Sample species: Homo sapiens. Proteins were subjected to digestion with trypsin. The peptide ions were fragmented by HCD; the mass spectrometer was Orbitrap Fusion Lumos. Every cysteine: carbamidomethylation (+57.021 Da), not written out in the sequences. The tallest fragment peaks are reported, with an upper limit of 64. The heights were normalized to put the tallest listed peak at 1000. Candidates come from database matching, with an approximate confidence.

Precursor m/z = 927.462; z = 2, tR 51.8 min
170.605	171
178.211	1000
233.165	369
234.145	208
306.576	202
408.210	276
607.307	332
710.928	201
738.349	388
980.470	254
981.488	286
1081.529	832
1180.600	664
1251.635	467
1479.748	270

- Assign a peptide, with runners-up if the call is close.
  FINNNAVTK[GG]MAQSSSK 99%

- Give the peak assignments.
  y2+ (234.145), y4+ (408.210), y6+ (607.307), y7+ (738.349), y8+ (980.470), y9+ (1081.529), y10+ (1180.600), y11+ (1251.635), a2+ (233.165)

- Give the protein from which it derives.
  Cullin-1 (CUL1, Q13616), residues 402 to 417.

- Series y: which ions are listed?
  y2, y4, y6, y7, y8, y9, y10 and y11.

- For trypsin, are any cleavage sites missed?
  None were missed.